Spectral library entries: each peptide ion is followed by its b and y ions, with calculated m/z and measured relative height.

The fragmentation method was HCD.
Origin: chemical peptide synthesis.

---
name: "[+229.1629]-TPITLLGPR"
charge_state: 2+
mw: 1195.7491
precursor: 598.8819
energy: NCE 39
peak_mz: [175.119, 272.172, 329.193, 331.218, 385.250, 433.777, 442.277, 541.355, 555.361, 642.402, 656.409, 755.486, 769.493, 866.546, 868.570, 925.592]
RelativeIntensity: [14, 9, 16, 100, 1, 2, 10, 12, 8, 36, 15, 31, 6, 99, 15, 8]
ann: ["y1", "y2", "y3", "b1", "y7^2+", "y8^2+", "y4", "b3", "y5", "b4", "y6", "b5", "y7", "y8", "b6", "b7"]

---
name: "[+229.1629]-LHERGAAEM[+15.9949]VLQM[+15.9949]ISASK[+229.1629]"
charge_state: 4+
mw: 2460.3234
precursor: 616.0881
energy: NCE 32
peak_mz: [343.254, 376.276, 414.215, 441.252, 447.238, 463.308, 482.780, 484.933, 527.619, 534.345, 547.301, 576.631, 609.356, 611.357, 620.819, 621.377, 643.336, 661.346, 670.353, 726.895, 734.461, 790.924, 864.442, 881.496, 920.984, 1009.555, 1452.783]
RelativeIntensity: [2, 23, 26, 2, 8, 57, 2, 8, 9, 51, 11, 32, 3, 5, 47, 100, 4, 1, 93, 61, 25, 75, 40, 7, 3, 3, 1]
ann: ["b1", "y1", "b9^3+", "y6^2+", "b10^3+", "y2", "b7^2+", "b11^3+", "b12^3+", "y3", "b8^2+", "b13^3+", "b3", "y9^2+", "b9^2+", "y4", "b15^3+", "y16^3+", "b10^2+", "b11^2+", "y5", "b12^2+", "b13^2+", "y6", "b14^2+", "y7", "b11"]

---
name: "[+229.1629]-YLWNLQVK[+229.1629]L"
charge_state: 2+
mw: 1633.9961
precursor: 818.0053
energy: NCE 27
peak_mz: [393.234, 489.360, 506.318, 692.397, 716.487, 752.458, 806.440, 919.524, 943.614, 1047.583, 1129.693, 1146.651, 1242.777]
RelativeIntensity: [48, 49, 54, 32, 44, 100, 20, 20, 31, 20, 25, 16, 35]
ann: ["b1", "y2", "b2", "b3", "y4", "b8^2+", "b4", "b5", "y6", "b6", "y7", "b7", "y8"]

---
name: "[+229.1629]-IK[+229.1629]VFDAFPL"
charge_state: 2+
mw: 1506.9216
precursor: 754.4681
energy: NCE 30
peak_mz: [229.155, 343.254, 376.223, 473.828, 531.342, 566.860, 640.394, 688.921, 700.512, 799.581, 946.649, 1061.676, 1132.713, 1279.781]
RelativeIntensity: [75, 2, 6, 4, 52, 52, 100, 5, 3, 2, 1, 7, 11, 21]
ann: ["y2", "b1", "y3", "b4^2+", "b5^2+", "b6^2+", "b7^2+", "b8^2+", "b2", "b3", "b4", "b5", "b6", "b7"]

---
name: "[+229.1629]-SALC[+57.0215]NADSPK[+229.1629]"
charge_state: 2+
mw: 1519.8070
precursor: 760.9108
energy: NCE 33
peak_mz: [317.202, 376.276, 388.239, 473.328, 501.323, 560.361, 661.354, 675.387, 746.425, 775.397, 846.434, 860.468, 961.461, 1020.498, 1048.493, 1133.582, 1204.619]
RelativeIntensity: [17, 26, 21, 48, 24, 100, 34, 13, 11, 13, 13, 10, 81, 18, 19, 6, 6]
ann: ["b1", "y1", "b2", "y2", "b3", "y3", "b4", "y4", "y5", "b5", "b6", "y6", "b7", "y7", "b8", "y8", "y9"]

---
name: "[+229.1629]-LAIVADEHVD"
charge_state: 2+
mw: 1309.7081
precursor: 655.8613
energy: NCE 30
peak_mz: [233.113, 343.254, 370.172, 414.291, 499.215, 527.375, 539.808, 589.343, 614.242, 626.444, 685.279, 697.481, 812.508, 941.551, 968.468, 1078.609]
RelativeIntensity: [2, 5, 11, 4, 9, 7, 100, 27, 1, 10, 1, 5, 28, 51, 2, 2]
ann: ["y2", "b1", "y3", "b2", "y4", "b3", "b8^2+", "b9^2+", "y5", "b4", "y6", "b5", "b6", "b7", "y9", "b8"]

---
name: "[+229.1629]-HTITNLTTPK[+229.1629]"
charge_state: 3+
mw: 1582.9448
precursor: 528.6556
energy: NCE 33
peak_mz: [234.642, 237.168, 287.692, 291.184, 341.708, 367.229, 376.276, 398.729, 455.271, 468.277, 473.328, 502.303, 505.795, 574.376, 581.361, 675.424, 682.409, 788.508, 796.451, 909.536, 1010.583]
RelativeIntensity: [1, 23, 4, 4, 7, 4, 21, 40, 22, 9, 100, 2, 5, 24, 12, 20, 7, 2, 18, 6, 1]
ann: ["b2^2+", "y2^2+", "y3^2+", "b3^2+", "b4^2+", "b1", "y1", "b5^2+", "b6^2+", "b2", "y2", "y7^2+", "b7^2+", "y3", "b3", "y4", "b4", "y5", "b5", "b6", "b7"]

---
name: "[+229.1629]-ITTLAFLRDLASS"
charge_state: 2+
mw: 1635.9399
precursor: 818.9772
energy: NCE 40
peak_mz: [106.050, 193.082, 343.254, 444.302, 545.350, 573.366, 630.879, 648.331, 658.434, 687.421, 722.940, 729.471, 761.415, 766.456, 876.539, 908.484, 979.521, 989.623, 1092.605, 1193.652, 1260.751, 1294.700]
RelativeIntensity: [3, 9, 84, 34, 40, 13, 48, 10, 44, 10, 11, 100, 10, 9, 55, 10, 21, 10, 13, 15, 3, 41]
ann: ["y1", "y2", "b1", "b2", "b3", "b8^2+", "b9^2+", "y6", "b4", "b10^2+", "b11^2+", "b5", "y7", "b12^2+", "b6", "y8", "y9", "b7", "y10", "y11", "b9", "y12"]

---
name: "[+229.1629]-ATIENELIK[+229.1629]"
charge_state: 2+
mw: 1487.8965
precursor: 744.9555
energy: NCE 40
peak_mz: [301.207, 376.276, 402.255, 489.360, 515.339, 602.444, 644.382, 731.486, 758.425, 845.529, 887.467, 974.572, 1000.551, 1087.656, 1113.635, 1188.704]
RelativeIntensity: [50, 100, 62, 34, 24, 22, 29, 7, 22, 9, 37, 8, 15, 3, 4, 3]
ann: ["b1", "y1", "b2", "y2", "b3", "y3", "b4", "y4", "b5", "y5", "b6", "y6", "b7", "y7", "b8", "y8"]

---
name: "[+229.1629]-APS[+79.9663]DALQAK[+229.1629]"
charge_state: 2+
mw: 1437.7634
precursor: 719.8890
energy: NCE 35
peak_mz: [301.207, 376.276, 398.260, 447.313, 569.789, 575.371, 680.285, 751.323, 759.493, 864.407, 874.520, 992.465, 1138.571]
RelativeIntensity: [100, 29, 3, 26, 2, 18, 7, 2, 34, 1, 9, 2, 2]
ann: ["b1", "y1", "b2", "y2", "y8^2+", "y3", "b4", "b5", "y5", "b6", "y6", "b7", "y8"]

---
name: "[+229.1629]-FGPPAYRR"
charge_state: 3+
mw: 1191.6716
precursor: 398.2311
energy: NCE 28
peak_mz: [175.119, 247.645, 331.220, 331.690, 377.239, 380.217, 408.727, 434.260, 494.283, 509.787, 531.313, 565.320, 662.373, 699.403, 862.466]
RelativeIntensity: [24, 3, 2, 4, 5, 6, 16, 100, 6, 16, 3, 5, 6, 3, 1]
ann: ["y1", "y3^2+", "y2", "y5^2+", "b1", "y6^2+", "y7^2+", "b2", "y3", "b7^2+", "b3", "y4", "y5", "b5", "b6"]

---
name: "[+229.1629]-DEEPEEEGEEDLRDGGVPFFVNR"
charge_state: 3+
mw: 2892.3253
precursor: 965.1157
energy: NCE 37
peak_mz: [175.119, 289.162, 345.197, 388.230, 390.214, 474.240, 535.299, 603.282, 632.333, 682.367, 688.875, 700.335, 746.389, 779.420, 810.910, 829.378, 878.488, 893.894, 903.942, 935.510, 951.408, 958.420, 968.463, 979.919, 992.531, 1008.429, 1032.985, 1057.964, 1087.463, 1097.506, 1106.490, 1107.558, 1144.484, 1146.032, 1180.024, 1210.554, 1253.558, 1273.527, 1275.075, 1360.114, 1376.743, 1402.570, 1517.596]
RelativeIntensity: [22, 5, 17, 4, 2, 19, 5, 40, 4, 3, 100, 3, 8, 28, 7, 13, 2, 3, 13, 3, 8, 12, 6, 1, 25, 11, 6, 16, 9, 1, 2, 12, 3, 19, 7, 4, 4, 4, 6, 5, 2, 2, 12]
ann: ["y1", "y2", "b1", "y3", "y6^2+", "b2", "y4", "b3", "y11^2+", "y5", "y12^2+", "b4", "y13^2+", "y6", "y14^2+", "b5", "y7", "b13^2+", "y16^2+", "y8", "b14^2+", "b6", "y17^2+", "b15^2+", "y9", "b16^2+", "y18^2+", "b17^2+", "b7", "y19^2+", "b18^2+", "y10", "b8", "y20^2+", "b19^2+", "y21^2+", "b20^2+", "b9", "y22^2+", "b22^2+", "y12", "b10", "b11"]

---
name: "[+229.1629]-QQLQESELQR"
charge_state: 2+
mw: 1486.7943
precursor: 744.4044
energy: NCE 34
peak_mz: [175.119, 303.178, 358.229, 416.262, 486.287, 545.304, 599.371, 632.336, 727.430, 761.379, 856.473, 889.437, 943.505, 1002.521, 1072.547, 1130.580, 1185.631, 1313.690]
RelativeIntensity: [100, 12, 91, 63, 56, 6, 40, 45, 36, 14, 33, 16, 10, 19, 34, 22, 13, 9]
ann: ["y1", "y2", "b1", "y3", "b2", "y4", "b3", "y5", "b4", "y6", "b5", "y7", "b6", "y8", "b7", "y9", "b8", "b9"]